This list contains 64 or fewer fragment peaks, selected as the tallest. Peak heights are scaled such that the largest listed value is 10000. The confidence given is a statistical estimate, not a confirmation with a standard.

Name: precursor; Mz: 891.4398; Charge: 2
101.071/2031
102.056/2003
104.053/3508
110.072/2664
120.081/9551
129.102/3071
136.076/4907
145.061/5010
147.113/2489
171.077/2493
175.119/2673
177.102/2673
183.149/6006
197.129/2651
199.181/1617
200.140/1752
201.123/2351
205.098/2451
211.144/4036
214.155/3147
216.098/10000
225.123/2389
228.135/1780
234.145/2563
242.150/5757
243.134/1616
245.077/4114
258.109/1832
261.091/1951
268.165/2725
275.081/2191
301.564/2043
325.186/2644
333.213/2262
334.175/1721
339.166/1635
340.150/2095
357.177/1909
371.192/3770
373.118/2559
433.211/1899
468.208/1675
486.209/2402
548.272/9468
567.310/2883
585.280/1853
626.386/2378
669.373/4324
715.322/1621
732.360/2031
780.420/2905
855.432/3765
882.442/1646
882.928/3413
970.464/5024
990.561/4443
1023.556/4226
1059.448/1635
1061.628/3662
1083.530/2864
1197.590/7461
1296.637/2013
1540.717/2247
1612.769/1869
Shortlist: {"QLDEVNLDADFSLFR": "secure, 99%"}
Modifications: none
Formula: C79H120N20O27
Share of listed intensity explained: 31%
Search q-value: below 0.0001
Precursor neutral mass: 1780.865 Da
Stretches of unproven order: Q1-L2, E4-V5, N6-L7, A9-D10, F11-F14
Explained peaks: 175.119 y1, 669.373 y5, 855.432 y7, 970.464 y8, 1197.590 y10, 1540.717 y13, 242.150 b2, 357.177 b3, 225.123 b2-17, 339.166 b3-18, 340.150 b3-17, 468.208 b4-18, 101.071 a1, 214.155 a2, 882.442 precursor-18^2, 882.928 precursor-17^2, 102.056 immonium E, 120.081 immonium F
Probably mixed in: SGAMEFSVGGHPDDFFPINVSFVSK/3 at m/z 891.09, with 145.061 b2, 147.113 y1, 216.098 b3, 234.145 y2, 333.213 y3, 567.310 y5, 780.420 y7, 990.561 y9

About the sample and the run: In terms of species, the sample is from Dreissena rostriformis bugensis. Sample details: material: digestive gland. enzyme=trypsin. The data come from Q Exactive HF-X.